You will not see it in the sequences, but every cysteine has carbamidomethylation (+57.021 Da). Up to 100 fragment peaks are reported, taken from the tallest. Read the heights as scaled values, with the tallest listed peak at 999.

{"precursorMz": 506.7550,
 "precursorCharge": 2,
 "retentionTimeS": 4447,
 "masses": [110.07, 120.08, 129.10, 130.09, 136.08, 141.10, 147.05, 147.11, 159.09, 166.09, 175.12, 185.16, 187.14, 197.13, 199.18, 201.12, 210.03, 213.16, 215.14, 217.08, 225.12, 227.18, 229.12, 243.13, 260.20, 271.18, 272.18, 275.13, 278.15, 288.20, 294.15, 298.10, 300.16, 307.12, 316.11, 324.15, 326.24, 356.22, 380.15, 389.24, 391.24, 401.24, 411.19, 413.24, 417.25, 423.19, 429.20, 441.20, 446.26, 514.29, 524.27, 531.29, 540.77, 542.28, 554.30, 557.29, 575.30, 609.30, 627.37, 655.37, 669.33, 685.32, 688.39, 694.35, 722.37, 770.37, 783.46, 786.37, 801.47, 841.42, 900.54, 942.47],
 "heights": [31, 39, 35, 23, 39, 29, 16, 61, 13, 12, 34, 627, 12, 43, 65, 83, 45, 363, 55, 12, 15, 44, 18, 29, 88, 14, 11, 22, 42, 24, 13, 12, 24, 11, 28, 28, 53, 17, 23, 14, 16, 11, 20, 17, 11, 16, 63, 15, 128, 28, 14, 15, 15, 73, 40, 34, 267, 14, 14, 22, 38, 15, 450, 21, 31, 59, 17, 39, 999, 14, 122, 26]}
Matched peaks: 147.11 is y1, 260.20 is y2, 554.30 is y4, 669.33 is y5, 770.37 is y6, 243.13 is b2, 129.10 is y1-H2O, 130.09 is y1-NH3, 225.12 is b2-H2O, 441.20 is b4-H2O, 215.14 is a2, 120.08 is F immonium
Peptide call: LETDFM[Oxidation]IK, 90%
Share of listed intensity explained: 10%
Bond coverage: 5 of 7
Protein match: Vesicle transport v-SNARE N-terminal domain-containing protein (Vti1a, Q8CET6)
Position in protein: 84-91
Precursor neutral mass: 1011.495 Da
Stretches of unproven order: L1-E2, F5-M6
Probable co-eluting peptide: LVILEGELK, 2+, precursor 507.32. Ions: 213.16 is b2, 326.24 is b3, 389.24 is y3, 446.26 is y4, 575.30 is y5, 688.39 is y6, 801.47 is y7, 900.54 is y8

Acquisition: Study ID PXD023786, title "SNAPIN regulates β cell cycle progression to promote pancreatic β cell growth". Derived from Mus musculus. The sample: strain: Min6; material: pancreatic beta cell line cells; treatment: anti-Flag pull-down; extract: Flag immunoprecipitation eluate. Proteins were subjected to digestion with trypsin. Fragmentation by HCD; spectra measured on Orbitrap Fusion Lumos.